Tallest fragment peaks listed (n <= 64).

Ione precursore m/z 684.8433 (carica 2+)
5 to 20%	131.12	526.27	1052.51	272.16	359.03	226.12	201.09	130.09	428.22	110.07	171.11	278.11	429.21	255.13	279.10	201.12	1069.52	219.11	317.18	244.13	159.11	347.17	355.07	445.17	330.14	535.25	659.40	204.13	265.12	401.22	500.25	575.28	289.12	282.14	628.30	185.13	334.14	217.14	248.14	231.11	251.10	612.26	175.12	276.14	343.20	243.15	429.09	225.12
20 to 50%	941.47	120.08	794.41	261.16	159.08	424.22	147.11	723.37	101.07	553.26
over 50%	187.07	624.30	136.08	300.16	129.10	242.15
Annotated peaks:
147.11 y1 +K
261.16 y2 +N
424.22 y3 +Y
553.26 y4 +E
624.30 y5 +A
723.37 y6 +V
794.41 y7 +A
941.47 y8 +F
1069.52 y9 +Q
187.07 b2 +DA
300.16 b3 +L
428.22 b4 +Q
575.28 b5 +F
129.10 y1-H2O
130.09 y1-NH3
243.15 y2-H2O
244.13 y2-NH3
535.25 y4-H2O
1052.51 y9-NH3
526.27 y9-H2O^2
282.14 b3-H2O
628.30 b6-H2O
159.08 a2
272.16 a3
171.11 int AV
185.13 int AL
201.09 int AE
219.11 int FA
242.15 int LQ
248.14 int QF-CO
276.14 int QF
278.11 int YN
347.17 int QFA
101.07 Imm-Q
120.08 Imm-F
136.08 Imm-Y
Peptide: DALQFAVAEYNK
Est. probability: 99%
Modified residues: none
Elemental formula: C62H93N15O20
Intensity explained: 79%
Bond coverage: 10 of 11
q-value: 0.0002
Protein: Cystatin (CYT, B5X6A6)
Position in protein: 40-51
Taxon: Salmo salar
Order not fixed by the main ion series: D1-A2

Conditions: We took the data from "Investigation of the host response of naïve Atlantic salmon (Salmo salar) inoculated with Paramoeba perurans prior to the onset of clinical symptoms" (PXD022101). The sample originates from Salmo salar. Conditions of this sample: material: blood serum. Enzymatic digestion was performed using trypsin. Spectra were recorded on Q Exactive using HCD fragmentation.